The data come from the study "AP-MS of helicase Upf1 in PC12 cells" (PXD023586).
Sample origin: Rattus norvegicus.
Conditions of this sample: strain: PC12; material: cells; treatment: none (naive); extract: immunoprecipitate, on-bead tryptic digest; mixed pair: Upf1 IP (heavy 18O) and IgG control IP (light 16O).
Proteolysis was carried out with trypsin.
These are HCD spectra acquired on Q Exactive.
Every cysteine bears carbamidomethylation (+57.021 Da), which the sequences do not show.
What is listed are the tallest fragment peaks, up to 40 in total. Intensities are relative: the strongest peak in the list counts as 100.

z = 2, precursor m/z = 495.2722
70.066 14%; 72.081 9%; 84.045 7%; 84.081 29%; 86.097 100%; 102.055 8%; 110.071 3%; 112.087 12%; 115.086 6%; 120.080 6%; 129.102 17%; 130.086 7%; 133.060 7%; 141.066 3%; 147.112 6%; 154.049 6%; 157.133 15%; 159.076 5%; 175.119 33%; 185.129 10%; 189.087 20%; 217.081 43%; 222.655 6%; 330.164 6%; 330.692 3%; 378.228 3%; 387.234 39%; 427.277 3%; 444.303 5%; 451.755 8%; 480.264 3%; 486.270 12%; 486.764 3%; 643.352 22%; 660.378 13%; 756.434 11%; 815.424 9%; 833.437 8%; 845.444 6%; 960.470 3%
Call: SEISELRR (confidence 75%)
Neutral mass: 988.530 Da
What each peak is: 175.119 is y1 | 444.303 is y3 | 660.378 is y5 | 330.692 is y5++ | 387.234 is y6++ | 451.755 is y7++ | 217.081 is b2 | 330.164 is b3 | 815.424 is b7 | 427.277 is y3-NH3 | 643.352 is y5-NH3 | 756.434 is y6-NH3 | 378.228 is y6-H2O++ | 189.087 is a2 | 486.270 is p-H2O++ | 84.045 is immonium E-H2O | 86.097 is immonium L/I | 102.055 is immonium E | 112.087 is immonium R-NH3